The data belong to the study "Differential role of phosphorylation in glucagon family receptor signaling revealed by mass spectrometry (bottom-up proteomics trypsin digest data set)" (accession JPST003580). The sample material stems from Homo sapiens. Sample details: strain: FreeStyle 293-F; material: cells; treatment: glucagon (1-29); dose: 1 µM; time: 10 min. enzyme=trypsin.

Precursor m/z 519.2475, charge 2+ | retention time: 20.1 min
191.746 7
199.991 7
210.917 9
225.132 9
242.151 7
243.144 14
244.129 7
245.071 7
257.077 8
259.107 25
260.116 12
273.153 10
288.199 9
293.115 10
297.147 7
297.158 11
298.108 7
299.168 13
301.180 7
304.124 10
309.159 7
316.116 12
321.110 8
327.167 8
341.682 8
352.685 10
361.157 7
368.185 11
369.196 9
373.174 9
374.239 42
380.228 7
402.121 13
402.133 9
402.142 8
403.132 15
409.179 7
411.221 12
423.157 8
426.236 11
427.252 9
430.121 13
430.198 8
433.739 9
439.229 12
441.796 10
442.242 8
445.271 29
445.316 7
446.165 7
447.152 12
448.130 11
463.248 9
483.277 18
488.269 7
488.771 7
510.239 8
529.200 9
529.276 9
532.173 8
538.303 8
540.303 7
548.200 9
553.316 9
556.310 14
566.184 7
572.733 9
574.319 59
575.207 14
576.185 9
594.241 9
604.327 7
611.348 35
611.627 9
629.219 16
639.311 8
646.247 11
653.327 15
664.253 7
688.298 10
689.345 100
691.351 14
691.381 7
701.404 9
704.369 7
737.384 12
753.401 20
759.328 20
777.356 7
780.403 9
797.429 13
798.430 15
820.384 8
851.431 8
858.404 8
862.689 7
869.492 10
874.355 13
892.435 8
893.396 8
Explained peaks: 374.239 y3 +LNK; 445.271 y4 +A; 574.319 y5 +E; 689.345 y6 +D; 664.253 b5; 243.144 y2-H2O; 244.129 y2-NH3; 556.310 y5-H2O; 446.165 b3-H2O; 447.152 b3-NH3; 575.207 b4-H2O; 576.185 b4-NH3; 646.247 b5-H2O; 759.328 b6-H2O; 874.355 b7-NH3; 510.239 prec-H2O 2+; 299.168 int(ALN)
Interpretation: (+57.02)-QYDEALNK [0.40]